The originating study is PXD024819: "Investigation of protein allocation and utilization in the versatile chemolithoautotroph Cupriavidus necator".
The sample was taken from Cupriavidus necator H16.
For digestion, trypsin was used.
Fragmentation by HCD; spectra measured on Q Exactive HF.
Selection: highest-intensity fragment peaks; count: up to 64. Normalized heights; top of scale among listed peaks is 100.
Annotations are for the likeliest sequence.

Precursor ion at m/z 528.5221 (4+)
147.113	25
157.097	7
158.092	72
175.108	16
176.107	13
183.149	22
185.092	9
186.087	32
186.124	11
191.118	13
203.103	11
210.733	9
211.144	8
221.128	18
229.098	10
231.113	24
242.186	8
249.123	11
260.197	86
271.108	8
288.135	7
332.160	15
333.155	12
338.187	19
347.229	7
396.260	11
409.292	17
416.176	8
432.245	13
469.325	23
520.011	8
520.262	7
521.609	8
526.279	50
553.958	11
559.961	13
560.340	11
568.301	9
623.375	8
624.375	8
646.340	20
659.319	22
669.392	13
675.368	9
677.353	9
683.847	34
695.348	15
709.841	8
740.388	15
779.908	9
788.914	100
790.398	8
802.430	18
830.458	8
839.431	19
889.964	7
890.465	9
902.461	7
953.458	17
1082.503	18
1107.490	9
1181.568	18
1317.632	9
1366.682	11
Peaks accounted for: 147.113 y1, 158.092 a2, 175.108 int(TT-28), 183.149 int(PI-28), 185.092 int(TT-18), 186.087 b2, 186.124 int(GK), 203.103 int(TT), 211.144 int(PI), 221.128 int(FT-28), 231.113 int(FT-18), 242.186 y2-18, 249.123 int(FT), 260.197 y2, 333.155 b3, 338.187 y6^2+, 396.260 int(PIGK), 416.176 int(DDKG), 432.245 y4, 526.279 y14^3+, 559.961 y15^3+, 560.340 y5, 624.375 int(PIGKVE), 675.368 y6, 683.847 y12^2+, 740.388 y13^2+, 779.908 y14-18^2+, 788.914 y14^2+, 790.398 y7, 839.431 y15^2+, 889.964 y16^2+, 890.465 y16^2+ isotope, 953.458 y8, 1082.503 y9, 1181.568 y10, 1366.682 y12
Top hit: NAFTTPIGKVEYDDKGDLK
Posterior probability: 0.99
PTMs: none; Precursor mass error: +0.5 ppm; Share of listed intensity explained: 71%; Backbone bonds with an ion: 15 of 18; Source protein: ABC-type transporter, periplasmic component: HAAT family (livK1, Q0K8G3); Protein positions: 334-352; Protein's organism: Cupriavidus necator; Precursor neutral mass: 2110.059 Da; Residues the ladder does not order: N1-A2, G8-K9, G16-D17